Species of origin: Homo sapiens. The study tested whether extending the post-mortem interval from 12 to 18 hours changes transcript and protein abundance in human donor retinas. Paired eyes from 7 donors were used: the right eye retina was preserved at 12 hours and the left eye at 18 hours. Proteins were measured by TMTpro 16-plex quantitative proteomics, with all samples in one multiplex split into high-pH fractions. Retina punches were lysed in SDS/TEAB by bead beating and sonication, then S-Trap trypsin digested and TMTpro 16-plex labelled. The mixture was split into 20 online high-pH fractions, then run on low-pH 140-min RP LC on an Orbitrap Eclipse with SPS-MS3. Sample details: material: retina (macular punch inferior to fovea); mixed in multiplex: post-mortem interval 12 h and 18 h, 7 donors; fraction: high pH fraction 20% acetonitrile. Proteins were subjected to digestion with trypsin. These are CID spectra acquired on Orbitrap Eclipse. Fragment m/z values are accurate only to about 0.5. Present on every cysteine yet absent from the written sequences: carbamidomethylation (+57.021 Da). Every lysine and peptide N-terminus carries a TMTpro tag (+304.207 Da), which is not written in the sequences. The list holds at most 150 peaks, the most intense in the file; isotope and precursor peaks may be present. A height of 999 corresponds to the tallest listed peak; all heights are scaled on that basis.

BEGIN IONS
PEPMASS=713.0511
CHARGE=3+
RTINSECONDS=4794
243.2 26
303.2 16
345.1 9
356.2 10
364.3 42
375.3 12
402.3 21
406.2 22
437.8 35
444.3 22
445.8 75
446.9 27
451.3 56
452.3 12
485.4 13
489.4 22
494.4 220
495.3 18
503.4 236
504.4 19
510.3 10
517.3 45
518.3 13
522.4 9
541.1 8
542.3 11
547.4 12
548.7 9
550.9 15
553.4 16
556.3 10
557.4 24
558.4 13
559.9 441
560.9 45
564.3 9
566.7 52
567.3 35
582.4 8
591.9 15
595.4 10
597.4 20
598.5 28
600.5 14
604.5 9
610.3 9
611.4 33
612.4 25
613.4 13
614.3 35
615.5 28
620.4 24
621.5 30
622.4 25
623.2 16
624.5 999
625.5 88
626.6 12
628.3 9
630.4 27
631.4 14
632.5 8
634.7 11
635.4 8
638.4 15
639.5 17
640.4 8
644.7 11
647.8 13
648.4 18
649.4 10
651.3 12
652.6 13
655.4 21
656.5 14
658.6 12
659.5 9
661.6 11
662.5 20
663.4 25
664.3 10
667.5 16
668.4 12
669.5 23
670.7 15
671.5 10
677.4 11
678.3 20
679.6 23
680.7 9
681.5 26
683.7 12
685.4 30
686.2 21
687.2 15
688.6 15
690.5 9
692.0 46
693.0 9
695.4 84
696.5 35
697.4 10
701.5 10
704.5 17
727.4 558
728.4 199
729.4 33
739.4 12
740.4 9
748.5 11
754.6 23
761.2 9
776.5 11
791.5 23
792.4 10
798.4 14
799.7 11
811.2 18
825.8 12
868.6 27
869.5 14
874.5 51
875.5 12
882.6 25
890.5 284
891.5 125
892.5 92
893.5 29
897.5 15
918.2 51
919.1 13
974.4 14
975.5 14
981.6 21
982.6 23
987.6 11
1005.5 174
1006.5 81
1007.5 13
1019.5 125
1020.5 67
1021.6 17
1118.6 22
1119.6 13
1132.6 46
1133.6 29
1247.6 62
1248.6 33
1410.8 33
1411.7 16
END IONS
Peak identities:
y6++	364.3
y3+	402.3
y7++	445.8
b6++	503.4
y4+	517.3
y4+ 13C	518.3
b7++	559.9
b8++	624.5
y5+	630.4
y5+ 13C	631.4
b3+	662.5
y6+	727.4
y6+ 13C	728.4
b4+	791.5
b4+ 13C	792.4
b12++	868.6
b5-H2O+	874.5
b5-H2O+ 13C	875.5
y7+	890.5
y7+ 13C	891.5
b13++	918.2
b6+	1005.5
b6+ 13C	1006.5
y8+	1019.5
y8+ 13C	1020.5
b7+	1118.6
b7+ 13C	1119.6
y9+	1132.6
y9+ 13C	1133.6
b8+	1247.6
b8+ 13C	1248.6
b9+	1410.8
b9+ 13C	1411.7
Matches:
1. LEDETILEYPIDVQR: 99%
Modified residues: only the fixed ones | Molecular formula: C89[13C]7H154N20[15N]2O32 | Calculated mass: 2136.1275 Da | Precursor error: +1.9 ppm | Matched intensity: 62% | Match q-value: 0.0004 | From protein: Unconventional myosin-Vb (MYO5B, Q9ULV0) | Species: Homo sapiens | Precursor neutral mass: 2136.131 Da | Residues whose order the peaks leave open: L1-D3, T5-I6, Q14-R15